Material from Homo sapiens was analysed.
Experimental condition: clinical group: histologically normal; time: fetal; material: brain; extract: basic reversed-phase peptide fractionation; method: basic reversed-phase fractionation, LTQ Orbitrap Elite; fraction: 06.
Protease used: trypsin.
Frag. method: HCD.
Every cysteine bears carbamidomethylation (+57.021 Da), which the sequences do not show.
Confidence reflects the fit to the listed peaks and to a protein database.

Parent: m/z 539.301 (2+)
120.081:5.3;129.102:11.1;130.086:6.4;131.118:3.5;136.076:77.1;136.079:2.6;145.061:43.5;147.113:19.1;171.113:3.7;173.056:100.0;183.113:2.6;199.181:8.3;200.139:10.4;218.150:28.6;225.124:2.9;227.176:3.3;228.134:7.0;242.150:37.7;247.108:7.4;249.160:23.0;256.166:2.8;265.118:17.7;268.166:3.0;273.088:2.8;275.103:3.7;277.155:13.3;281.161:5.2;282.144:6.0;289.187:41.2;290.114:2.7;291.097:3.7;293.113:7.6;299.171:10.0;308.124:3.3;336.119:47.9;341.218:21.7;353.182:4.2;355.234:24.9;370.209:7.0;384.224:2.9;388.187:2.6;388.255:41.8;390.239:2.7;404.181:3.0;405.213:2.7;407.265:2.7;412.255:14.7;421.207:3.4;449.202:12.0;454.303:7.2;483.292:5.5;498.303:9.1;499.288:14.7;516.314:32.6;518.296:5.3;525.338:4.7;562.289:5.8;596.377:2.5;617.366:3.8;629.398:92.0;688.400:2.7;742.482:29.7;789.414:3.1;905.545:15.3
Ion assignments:
- b1, 173.056
- y6, 629.398
- Y immonium, 136.076
- b2, 336.119
- a1, 145.061
- y4, 388.255
- y3, 289.187
- int(IQ), 242.150
- y5, 516.314
- y7, 742.482
- y2, 218.150
- int(IIQ), 355.234
- int(YI-CO), 249.160
- int(IQV), 341.218
- y1, 147.113
- y8, 905.545
- int(IQVA), 412.255
- y5-NH3, 499.288
- int(YI), 277.155
- b3, 449.202
- y1-H2O, 129.102
- y2-H2O, 200.139
- int(QVA), 299.171
- int(II-CO), 199.181
- int(IIQV), 454.303
- int(QV), 228.134
- int(QVAA), 370.209
- y1-NH3, 130.086
- b4, 562.289
- int(YIIQ), 518.296
- int(VA), 171.113
- a3, 421.207
- int(II), 227.176
- a2, 308.124
- b6, 789.414
- int(YII), 390.239
Hits:
1) [Carbamyl]-EYIIQVAAK, 99%
PTMs: carbamylation on the N-terminus
Chemical formula: C49H80N12O15
Calculated mass: 1076.5866 Da
Explained intensity: 87%
Backbone bonds with an ion: 8 of 8
Organism: Homo sapiens
Observed mass: 1076.587 Da
Order not fixed by the main ion series: none